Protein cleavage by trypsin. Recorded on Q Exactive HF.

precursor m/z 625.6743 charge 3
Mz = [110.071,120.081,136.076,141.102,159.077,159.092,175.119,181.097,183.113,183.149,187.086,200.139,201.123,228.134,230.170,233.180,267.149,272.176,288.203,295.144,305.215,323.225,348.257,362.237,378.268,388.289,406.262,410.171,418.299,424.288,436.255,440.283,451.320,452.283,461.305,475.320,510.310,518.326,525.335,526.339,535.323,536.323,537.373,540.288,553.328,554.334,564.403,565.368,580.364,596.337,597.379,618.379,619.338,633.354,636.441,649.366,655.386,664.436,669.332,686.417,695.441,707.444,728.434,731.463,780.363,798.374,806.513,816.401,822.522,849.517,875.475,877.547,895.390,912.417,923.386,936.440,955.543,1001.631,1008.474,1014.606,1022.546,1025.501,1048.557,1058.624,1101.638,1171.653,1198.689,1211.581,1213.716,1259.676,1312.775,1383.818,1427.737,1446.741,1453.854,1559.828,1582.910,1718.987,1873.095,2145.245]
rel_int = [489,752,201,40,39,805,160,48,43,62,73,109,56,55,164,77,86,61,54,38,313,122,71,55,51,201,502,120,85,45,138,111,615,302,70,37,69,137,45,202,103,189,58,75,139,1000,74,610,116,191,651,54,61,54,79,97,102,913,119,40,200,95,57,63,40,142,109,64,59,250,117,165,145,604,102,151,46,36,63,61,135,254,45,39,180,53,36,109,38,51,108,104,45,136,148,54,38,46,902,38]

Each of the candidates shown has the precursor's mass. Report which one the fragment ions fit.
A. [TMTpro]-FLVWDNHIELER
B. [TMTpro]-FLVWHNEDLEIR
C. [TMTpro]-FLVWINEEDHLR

C: [TMTpro]-FLVWINEEDHLR. Count the b and y ions that match: 6 for A, 8 for B and 11 for C.

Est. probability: 0.99
Peak annotations: 110.07: imm(H) | 120.08: imm(F) | 159.09: imm(W) | 175.12: y1 | 288.20: y2 | 305.22: whole tag | 424.29: a1 | 452.28: b1 | 537.37: a2 | 540.29: y4 | 565.37: b2 | 636.44: a3 | 664.44: b3 | 669.33: y5 | 780.36: y6-H2O | 798.37: y6 | 895.39: y7-NH3 | 912.42: y7 | 1008.47: y8-NH3 | 1025.50: y8 | 1211.58: y9